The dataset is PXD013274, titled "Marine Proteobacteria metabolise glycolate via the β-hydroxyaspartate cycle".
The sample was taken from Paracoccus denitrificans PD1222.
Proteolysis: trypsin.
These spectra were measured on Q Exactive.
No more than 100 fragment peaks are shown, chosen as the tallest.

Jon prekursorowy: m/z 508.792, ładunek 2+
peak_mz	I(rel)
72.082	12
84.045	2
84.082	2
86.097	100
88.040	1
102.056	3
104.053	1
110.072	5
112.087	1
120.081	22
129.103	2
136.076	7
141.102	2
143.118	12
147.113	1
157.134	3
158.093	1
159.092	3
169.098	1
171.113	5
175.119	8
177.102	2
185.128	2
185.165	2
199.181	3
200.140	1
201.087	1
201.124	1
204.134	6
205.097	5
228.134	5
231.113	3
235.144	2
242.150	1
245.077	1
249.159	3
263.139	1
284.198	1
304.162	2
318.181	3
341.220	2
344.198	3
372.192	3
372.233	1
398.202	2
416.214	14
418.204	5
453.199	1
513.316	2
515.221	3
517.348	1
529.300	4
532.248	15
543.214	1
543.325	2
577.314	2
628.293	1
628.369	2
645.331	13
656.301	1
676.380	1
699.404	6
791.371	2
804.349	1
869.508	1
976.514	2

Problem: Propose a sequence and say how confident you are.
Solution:
- FGIAVLPDGK - very high

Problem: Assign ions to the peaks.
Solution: 72.082 imm V, 84.082 imm K-NH3, 86.097 imm L/I, 88.040 imm D, 120.081 imm F, 129.103 y1-H2O, 143.118 internal GI-CO, 147.113 y1, 157.134 internal IA-CO, 171.113 internal GI, 177.102 a2, 185.128 internal IA, 204.134 y2, 205.097 b2, 242.150 internal GIA, 284.198 internal IAV, 318.181 b3, 341.220 internal GIAV, 398.202 y4-H2O, 416.214 y4, 529.300 y5, 628.369 y6, 699.404 y7, 869.508 y9

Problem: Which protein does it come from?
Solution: Ribonuclease VapC (vapC, A1B6X9), residues 45 to 54.

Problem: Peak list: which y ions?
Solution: y1, y2, y4, y5, y6, y7 and y9.

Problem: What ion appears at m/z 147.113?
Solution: m/z: 147.113 | Ion: y1 | Description: the last residue (K), charge 1+

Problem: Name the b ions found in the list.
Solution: b2 and b3.